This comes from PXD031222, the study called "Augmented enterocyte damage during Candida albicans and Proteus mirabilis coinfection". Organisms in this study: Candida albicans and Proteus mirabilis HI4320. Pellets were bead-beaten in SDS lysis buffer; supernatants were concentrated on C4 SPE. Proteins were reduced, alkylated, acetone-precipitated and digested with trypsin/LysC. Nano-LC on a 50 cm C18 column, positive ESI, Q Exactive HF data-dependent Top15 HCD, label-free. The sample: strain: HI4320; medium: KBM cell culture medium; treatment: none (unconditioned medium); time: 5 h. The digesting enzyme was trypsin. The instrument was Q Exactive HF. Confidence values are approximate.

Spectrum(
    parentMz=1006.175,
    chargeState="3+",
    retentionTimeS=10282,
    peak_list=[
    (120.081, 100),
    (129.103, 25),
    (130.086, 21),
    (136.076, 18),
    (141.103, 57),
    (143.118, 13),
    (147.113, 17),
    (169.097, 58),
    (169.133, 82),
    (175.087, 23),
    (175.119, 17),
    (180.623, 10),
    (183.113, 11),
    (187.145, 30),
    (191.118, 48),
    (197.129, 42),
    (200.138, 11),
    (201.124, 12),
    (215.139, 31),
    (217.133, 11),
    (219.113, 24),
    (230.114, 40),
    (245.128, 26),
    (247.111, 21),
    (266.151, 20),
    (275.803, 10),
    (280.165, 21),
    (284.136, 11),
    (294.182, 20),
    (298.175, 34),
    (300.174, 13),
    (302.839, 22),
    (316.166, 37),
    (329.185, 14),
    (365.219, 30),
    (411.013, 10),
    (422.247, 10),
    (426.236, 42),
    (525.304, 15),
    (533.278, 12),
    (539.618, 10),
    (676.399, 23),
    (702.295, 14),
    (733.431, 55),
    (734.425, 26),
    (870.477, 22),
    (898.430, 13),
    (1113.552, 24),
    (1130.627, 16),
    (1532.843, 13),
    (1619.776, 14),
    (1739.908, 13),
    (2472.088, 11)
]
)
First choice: AFPAPVTQVEEDISC[Carbamidomethyl]LELFHGPTLAFK (0.90)
Calculated monoisotopic mass: 3015.5052 Da; Protein match: Threonine synthase (thrC, B4F2U9); Location: 81-107; Neutral mass: 3015.503 Da; Cleavage: one end was not made by the enzyme
Fragment ions: 147.113 is y1, 294.182 is y2, 365.219 is y3, 183.113 is y3²⁺, 676.399 is y6, 733.431 is y7, 870.477 is y8, 1130.627 is y10, 219.113 is b2, 316.166 is b3, 129.103 is y1-H2O, 130.086 is y1-NH3, 191.118 is a2, 266.151 is internal PAP, 280.165 is internal PVT-H2O, 298.175 is internal PVT, 329.185 is internal VTQ, 426.236 is internal PVTQ, 525.304 is internal PVTQV, 120.081 is immonium F